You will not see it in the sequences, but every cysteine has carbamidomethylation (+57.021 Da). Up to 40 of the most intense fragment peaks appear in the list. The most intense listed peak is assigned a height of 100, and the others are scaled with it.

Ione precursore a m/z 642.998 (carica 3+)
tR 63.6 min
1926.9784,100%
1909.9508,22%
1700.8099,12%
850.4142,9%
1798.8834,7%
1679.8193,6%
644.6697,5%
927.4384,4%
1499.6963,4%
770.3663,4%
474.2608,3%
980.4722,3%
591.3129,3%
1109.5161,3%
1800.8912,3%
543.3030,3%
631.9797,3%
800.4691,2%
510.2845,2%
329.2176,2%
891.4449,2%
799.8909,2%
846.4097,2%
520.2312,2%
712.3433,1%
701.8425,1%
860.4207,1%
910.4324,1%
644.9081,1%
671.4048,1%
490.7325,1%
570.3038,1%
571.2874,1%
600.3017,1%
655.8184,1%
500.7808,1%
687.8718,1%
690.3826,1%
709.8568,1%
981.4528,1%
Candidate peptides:
- KVTVDKFE[Dehydrated]ASAGWFMTK (speculative, 20%)
- KVTVDKFEAS[Dehydrated]AGWFMTK (speculative, 15%)
Peak identities (first sequence): 329.2176 b3 | 490.7325 y9-H2O++ | 500.7808 b9++ | 543.3030 b5 | 571.2874 b11-NH3++ | 600.3017 y16+++ | 671.4048 b6 | 712.3433 y5 | 799.8909 y14++ | 800.4691 b7-H2O | 850.4142 y15++ | 891.4449 y16-NH3++ | 927.4384 y8 | 980.4722 y9-H2O | 981.4528 y9-NH3 | 1109.5161 y10 | 1499.6963 y13 | 1679.8193 b15 | 1798.8834 y16 | 1926.9784 p

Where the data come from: The sample is from Flavobacterium johnsoniae. The study asks what the TamA-like lipoprotein TamL does in the Bacteroidota Flavobacterium johnsoniae, using an IPTG-controlled TamL depletion strain. Cells were grown with IPTG (TamL expressed) or without it (TamL depleted), and outer membrane fractions and outer membrane vesicles were compared by label-free proteomics, with lipidomics and pull-downs as further analyses. Recorded for this sample: medium: CYE medium. Protein digestion was performed with trypsin. These spectra were measured on timsTOF Pro.